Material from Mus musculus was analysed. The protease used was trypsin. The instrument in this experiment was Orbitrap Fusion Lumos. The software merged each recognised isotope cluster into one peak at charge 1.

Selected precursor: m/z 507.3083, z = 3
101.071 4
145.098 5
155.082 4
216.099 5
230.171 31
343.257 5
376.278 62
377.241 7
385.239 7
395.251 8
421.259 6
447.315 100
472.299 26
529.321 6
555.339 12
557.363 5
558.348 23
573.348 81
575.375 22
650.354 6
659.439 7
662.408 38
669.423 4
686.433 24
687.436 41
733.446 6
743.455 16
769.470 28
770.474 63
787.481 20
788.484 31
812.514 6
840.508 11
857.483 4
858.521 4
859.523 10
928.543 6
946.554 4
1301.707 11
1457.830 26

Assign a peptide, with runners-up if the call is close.
[TMT6plex]-LETLTASQAK[TMT6plex] (prob. 0.99)

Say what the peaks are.
101.071 imm(Q) | 216.099 internal SQ | 230.171 tag ion | 343.257 b1 | 376.278 y1 | 447.315 y2 | 472.299 b2 | 555.339 b3-18 | 557.363 y3-18 | 558.348 y3-17 | 573.348 b3 | 575.375 y3 | 662.408 y4 | 686.433 b4 | 733.446 y5 | 769.470 b5-18 | 787.481 b5 | 840.508 b6-18 | 858.521 b6

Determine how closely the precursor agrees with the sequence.
The expected m/z is 507.3080, making the error +0.5 ppm.

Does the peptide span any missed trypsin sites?
Missed cleavages: none.